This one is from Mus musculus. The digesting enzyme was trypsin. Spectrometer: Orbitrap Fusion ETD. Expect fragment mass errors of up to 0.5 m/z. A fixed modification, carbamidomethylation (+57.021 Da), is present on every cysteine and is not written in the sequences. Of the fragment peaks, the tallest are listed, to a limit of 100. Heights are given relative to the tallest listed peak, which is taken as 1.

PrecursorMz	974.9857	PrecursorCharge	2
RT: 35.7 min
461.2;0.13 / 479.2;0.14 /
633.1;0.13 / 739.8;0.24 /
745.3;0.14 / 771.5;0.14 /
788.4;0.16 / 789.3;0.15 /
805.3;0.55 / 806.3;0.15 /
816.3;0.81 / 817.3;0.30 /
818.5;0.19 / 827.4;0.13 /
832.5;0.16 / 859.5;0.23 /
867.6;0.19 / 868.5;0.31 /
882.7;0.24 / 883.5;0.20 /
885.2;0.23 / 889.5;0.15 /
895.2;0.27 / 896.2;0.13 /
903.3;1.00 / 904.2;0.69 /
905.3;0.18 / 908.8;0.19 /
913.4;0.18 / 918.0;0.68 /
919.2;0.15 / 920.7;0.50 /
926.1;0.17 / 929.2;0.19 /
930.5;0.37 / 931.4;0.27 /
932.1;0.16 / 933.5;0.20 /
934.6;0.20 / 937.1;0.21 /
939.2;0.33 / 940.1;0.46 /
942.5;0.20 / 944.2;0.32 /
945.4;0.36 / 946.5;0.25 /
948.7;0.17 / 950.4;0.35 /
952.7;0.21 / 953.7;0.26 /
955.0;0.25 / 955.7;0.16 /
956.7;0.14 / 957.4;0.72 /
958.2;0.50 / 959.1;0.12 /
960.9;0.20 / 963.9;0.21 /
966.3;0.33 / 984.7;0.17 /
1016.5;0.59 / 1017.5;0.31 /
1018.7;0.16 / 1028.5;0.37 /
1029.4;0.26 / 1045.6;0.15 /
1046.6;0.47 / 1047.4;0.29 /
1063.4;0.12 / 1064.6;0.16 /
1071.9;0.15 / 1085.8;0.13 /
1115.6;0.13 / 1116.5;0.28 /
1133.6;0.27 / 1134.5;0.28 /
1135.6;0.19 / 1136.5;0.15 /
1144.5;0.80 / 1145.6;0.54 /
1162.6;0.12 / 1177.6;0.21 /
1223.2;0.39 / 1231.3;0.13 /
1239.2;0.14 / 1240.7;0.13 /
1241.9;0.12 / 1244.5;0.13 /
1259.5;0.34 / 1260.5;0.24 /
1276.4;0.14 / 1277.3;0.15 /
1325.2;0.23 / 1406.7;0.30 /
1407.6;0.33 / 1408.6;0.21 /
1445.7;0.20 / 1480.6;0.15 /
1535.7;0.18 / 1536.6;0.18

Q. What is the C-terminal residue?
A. R, that is, arginine.

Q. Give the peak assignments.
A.
| m/z | ion |
|---|---|
| 461.2 | y(4) |
| 805.3 | b(7) |
| 806.3 | b(7) isotope |
| 816.3 | y(7) |
| 817.3 | y(7) isotope |
| 832.5 | y(14) 2+ |
| 903.3 | y(8) |
| 904.2 | y(8) isotope |
| 933.5 | b(8) |
| 966.3 | precursor-H2O 2+ |
| 1016.5 | y(9) |
| 1017.5 | y(9) isotope |
| 1028.5 | b(9)-H2O |
| 1029.4 | b(9)-H2O isotope |
| 1046.6 | b(9) |
| 1047.4 | b(9) isotope |
| 1115.6 | b(10)-H2O |
| 1116.5 | b(10)-NH3 |
| 1133.6 | b(10) |
| 1144.5 | y(10) |
| 1145.6 | y(10) isotope |
| 1259.5 | y(11) |
| 1260.5 | y(11) isotope |
| 1406.7 | y(12) |
| 1535.7 | y(13) |
| 1536.6 | y(13) isotope |

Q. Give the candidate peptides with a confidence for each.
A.
* DVAKEFDKLSPEESQAR (confidence 0.99)

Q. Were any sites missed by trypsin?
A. 2, after K4 and K8.

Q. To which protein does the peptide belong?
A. Reticulocalbin-3 (Rcn3, Q8BH97), residues 63 to 79.

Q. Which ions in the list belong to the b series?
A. b7, b8, b9 and b10.